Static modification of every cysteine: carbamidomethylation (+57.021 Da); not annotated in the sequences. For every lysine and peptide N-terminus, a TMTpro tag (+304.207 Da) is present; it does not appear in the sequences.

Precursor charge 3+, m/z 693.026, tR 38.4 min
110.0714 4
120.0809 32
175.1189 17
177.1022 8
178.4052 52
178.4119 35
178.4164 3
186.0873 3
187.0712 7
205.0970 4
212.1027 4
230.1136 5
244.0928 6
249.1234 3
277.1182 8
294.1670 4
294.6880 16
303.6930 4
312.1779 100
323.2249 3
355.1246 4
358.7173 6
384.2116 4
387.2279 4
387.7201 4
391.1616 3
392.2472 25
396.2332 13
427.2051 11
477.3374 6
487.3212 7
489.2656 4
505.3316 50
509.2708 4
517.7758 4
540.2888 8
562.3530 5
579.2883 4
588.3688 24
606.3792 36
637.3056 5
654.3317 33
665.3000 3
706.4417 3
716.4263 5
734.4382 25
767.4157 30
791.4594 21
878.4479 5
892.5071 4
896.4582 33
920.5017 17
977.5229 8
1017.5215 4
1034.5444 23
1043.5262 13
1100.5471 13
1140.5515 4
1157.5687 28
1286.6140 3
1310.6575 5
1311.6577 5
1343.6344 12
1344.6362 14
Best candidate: SITQGEGGFEINLDHR
Estimated confidence: 99%
Runners-up: none in contention
Chemical formula: C83[13C]7H142N24[15N]2O30; Matched intensity: 81%; Species: Homo sapiens; Precursor neutral mass: 2076.056 Da; Peptide ends: one end was not made by the enzyme; Order not shown by the fragments: none
Interpreted peaks: y1 (175.1189) | y2 (312.1779) | y3 (427.2051) | y4 (540.2888) | y5 (654.3317) | y6 (767.4157) | y6++ (384.2116) | y7 (896.4582) | y8 (1043.5262) | y9 (1100.5471) | y10 (1157.5687) | y10++ (579.2883) | y11 (1286.6140) | y12 (1343.6344) | b1 (392.2472) | b2 (505.3316) | b3 (606.3792) | b4 (734.4382) | b5 (791.4594) | b6 (920.5017) | b7 (977.5229) | b8 (1034.5444) | b10 (1310.6575) | y2-H2O (294.1670) | y5-NH3 (637.3056) | y7-H2O (878.4479) | y10-NH3 (1140.5515) | b2-H2O (487.3212) | b3-H2O (588.3688) | b4-H2O (716.4263) | b8-NH3 (1017.5215) | a2 (477.3374) | a4 (706.4417) | a6 (892.5071) | internal-GF-CO (177.1022) | internal-QG (186.0873) | internal-GE (187.0712) | internal-GF (205.0970) | internal-TQ-H2O (212.1027) | internal-TQ (230.1136) | internal-GEG (244.0928) | internal-FE-CO (249.1234) | internal-FE (277.1182) | internal-EGGF (391.1616) | H immonium (110.0714) | F immonium (120.0809) | b10 isotope (1311.6577) | y12 isotope (1344.6362)

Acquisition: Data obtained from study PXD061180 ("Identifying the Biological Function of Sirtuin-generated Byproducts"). The sample is from Homo sapiens. Conditions of this sample: strain: HCT116; material: cell lysate; extract: soluble fraction after 48-58 °C heat gradient; multiplexed treatments: water control, O-acetyl-ADP-ribose, ADP-ribose, nicotinamide, NAD, AMP (1 mM each). Enzymatic digestion was performed using trypsin. The instrument in this experiment was Orbitrap Fusion Lumos; ions were fragmented by HCD.